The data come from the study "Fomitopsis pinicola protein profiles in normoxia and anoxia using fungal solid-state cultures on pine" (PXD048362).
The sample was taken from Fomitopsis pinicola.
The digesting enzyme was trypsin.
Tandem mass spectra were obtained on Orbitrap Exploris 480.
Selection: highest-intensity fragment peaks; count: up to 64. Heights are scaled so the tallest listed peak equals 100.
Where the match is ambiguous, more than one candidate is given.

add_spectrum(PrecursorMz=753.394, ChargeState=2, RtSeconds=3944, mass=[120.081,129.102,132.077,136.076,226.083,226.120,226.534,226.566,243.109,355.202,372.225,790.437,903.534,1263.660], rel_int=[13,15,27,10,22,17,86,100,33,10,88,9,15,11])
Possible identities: {"NQSC[+57.0215]ILAFTVPQK": 0.90}
Modifications: carbamidomethylation on C4; Formula: C66H108N18O20S; Monoisotopic mass: 1504.7708 Da; Share of listed intensity explained: 51%; Bond coverage: 4 of 12; Residues the ladder does not order: N1-Q2, S3-I5, A7-V10, P11-K13
Peak annotations:
120.08,imm(F)
129.10,y1-H2O
226.08,b2-NH3
226.12,PQ internal
243.11,b2
355.20,y3-NH3
372.23,y3
790.44,y7
903.53,y8
1263.66,y11